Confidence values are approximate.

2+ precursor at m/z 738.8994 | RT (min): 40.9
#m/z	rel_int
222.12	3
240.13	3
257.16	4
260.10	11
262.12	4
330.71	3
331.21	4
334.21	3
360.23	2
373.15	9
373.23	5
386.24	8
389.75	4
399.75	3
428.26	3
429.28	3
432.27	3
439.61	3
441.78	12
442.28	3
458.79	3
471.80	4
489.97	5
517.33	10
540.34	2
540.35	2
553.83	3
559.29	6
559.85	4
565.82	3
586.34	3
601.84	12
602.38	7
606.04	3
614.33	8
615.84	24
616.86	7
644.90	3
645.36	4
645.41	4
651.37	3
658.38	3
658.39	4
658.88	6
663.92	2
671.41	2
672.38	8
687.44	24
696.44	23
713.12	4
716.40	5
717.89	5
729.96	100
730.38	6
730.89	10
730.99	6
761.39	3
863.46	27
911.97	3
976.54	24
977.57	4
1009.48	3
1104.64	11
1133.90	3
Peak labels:
645.36  y(5)
716.40  y(6) +A
863.46  y(7) +F
976.54  y(8) +I
1104.64  y(9) +K
616.86  y(10)++ +Q
373.15  b(3) +(+42.01)-AMQ
614.33  b(5) +KI
761.39  b(6) +F
559.29  b(9)++ +ARE
615.84  b(10)++ +I
672.38  b(11)++ +L
730.38  precursor-NH3++
730.89  precursor-NH3++ isotope
Best candidate: (+42.01)-AMQKIFAREILD - 0.99
Modifications: acetylation on the N-terminus | Calculated monoisotopic mass: 1475.7806 Da | Error: +2.4 ppm | Matched intensity: 31% | Bond coverage: 9 of 11 | Measured neutral mass: 1475.784 Da | Order not shown by the fragments: A1-M2, R8-E9

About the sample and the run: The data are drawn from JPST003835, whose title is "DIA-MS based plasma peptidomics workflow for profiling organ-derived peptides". Sample: Mus musculus. The study builds a DIA-MS peptidomics workflow for mouse plasma, using organ-derived peptides to make empirical spectral libraries. Peptide extracts from plasma and eleven organs were acquired by DDA and DIA, used to build libraries, and then applied to plasma DIA data. The spectra come from peptides that were not subjected to protease digestion. Acquisition was done on timsTOF HT.